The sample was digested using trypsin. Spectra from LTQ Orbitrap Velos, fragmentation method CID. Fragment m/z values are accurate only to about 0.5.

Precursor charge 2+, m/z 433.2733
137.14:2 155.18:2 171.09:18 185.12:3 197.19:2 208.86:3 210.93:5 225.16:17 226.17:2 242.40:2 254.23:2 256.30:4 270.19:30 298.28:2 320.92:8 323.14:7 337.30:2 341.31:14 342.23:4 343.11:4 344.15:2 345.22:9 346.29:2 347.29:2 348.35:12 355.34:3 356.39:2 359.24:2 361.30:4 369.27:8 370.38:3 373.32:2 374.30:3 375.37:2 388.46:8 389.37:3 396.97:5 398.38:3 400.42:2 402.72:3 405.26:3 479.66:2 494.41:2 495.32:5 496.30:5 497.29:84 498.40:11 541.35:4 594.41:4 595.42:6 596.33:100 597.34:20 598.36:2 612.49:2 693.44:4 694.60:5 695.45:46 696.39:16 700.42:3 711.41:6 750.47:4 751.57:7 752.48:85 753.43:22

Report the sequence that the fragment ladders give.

Taking the precursor at m/z 433.2733 with its charge of 2+, we get a neutral mass of 864.532 Da.

Here is the y series, read from the C-terminus and starting from water plus a proton (19.018):
y(n) 155.18: +136.16 = a gap, not read here
y(n) 254.23: +99.05 = V
y(n) 497.29: +243.06 = a gap that could be D + K/Q, or E + N, or G + W, or R + S
y(n) 596.33: +99.04 = V
y(n) 695.45: +99.12 = V
y(n) 752.48: +57.03 = G
Spacing between the final y ion and MH+: 113.06 = L/I

b ladder, starting at 1.007 for a proton, read from the N-terminus:
b2 171.09: +170.08 = a gap that could be A + V, or G + L/I
b3 270.19: +99.10 = V
b4 369.27: +99.08 = V
b6 612.49: +243.22 = a gap that could be D + K/Q, or E + N, or G + W, or R + S
b7 711.41: +98.92 = V
Gap from the last b ion to MH+ - H2O: 136.12 = a gap, not read here

Putting the steps together: LGVV<gap 243.22>V<gap 136.16>. This is not a full sequence. Mass does not tell L from I, so L stands for either.

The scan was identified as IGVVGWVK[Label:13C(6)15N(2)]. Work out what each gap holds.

243.22 = GW (calculated 243.101)
136.16 = K[Label:13C(6)15N(2)] (calculated 136.109)
The peptide's calculated mass is 864.531 Da.

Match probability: 99%
Labelled peaks: 155.18 -> y1+ +K[Label:13C(6)15N(2)] | 254.23 -> y2+ +V | 497.29 -> y4+ +GW | 596.33 -> y5+ +V | 695.45 -> y6+ +V | 348.35 -> y6++ | 752.48 -> y7+ +G | 171.09 -> b2+ +IG | 270.19 -> b3+ +V | 369.27 -> b4+ +V | 612.49 -> b6+ +GW | 711.41 -> b7+ +V | 137.14 -> y1-H2O+ | 594.41 -> b6-H2O+ | 693.44 -> b7-H2O+ | 341.31 -> a4+ | 498.40 -> y4+ iso1 | 597.34 -> y5+ iso1 | 696.39 -> y6+ iso1 | 753.43 -> y7+ iso1